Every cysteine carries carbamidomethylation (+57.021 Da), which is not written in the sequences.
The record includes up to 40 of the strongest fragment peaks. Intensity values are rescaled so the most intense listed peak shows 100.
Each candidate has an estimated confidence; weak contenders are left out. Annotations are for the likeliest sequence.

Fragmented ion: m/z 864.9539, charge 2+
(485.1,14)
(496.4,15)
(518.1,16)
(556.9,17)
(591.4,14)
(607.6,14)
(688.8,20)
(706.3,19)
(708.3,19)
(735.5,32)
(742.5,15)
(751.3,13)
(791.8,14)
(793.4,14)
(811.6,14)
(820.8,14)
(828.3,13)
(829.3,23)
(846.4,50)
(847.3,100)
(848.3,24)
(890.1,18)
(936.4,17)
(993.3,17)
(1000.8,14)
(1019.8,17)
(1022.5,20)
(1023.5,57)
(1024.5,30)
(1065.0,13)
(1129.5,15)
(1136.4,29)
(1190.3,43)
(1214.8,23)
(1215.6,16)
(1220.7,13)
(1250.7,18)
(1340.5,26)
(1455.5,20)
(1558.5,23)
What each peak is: b4-H2O+ (518.1), b6+ (706.3), y7+ (751.3), y9+ (936.4), y10+ (1023.5), y10+ isotope (1024.5), y11+ (1136.4), b11+ (1190.3), y13+ (1340.5), y14+ (1455.5), b15-H2O+ (1558.5)
Leading candidate: LCDFGISGQLVDSIAK(+6) - 0.85
Calculated mass: 1727.8860 Da; Precursor error: +4.2 ppm; Matched intensity: 32%; Bond coverage: 7 of 15; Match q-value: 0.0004; From protein: Dual specificity mitogen-activated protein kinase kinase 4 (Map2k4, P47809); Location: 243-258; Precursor neutral mass: 1727.893 Da

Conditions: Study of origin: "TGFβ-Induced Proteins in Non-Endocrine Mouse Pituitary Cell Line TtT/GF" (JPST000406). The sample was sourced from Mus musculus. Sample details: strain: TtT/GF; material: cultured cells; silac mix: vehicle (light) and SB431542 TGFβ receptor I inhibitor (heavy); fraction: fraction 2. The protease here was trypsin. Tandem mass spectra were obtained on LTQ Orbitrap. Fragment m/z values are accurate only to about 0.5.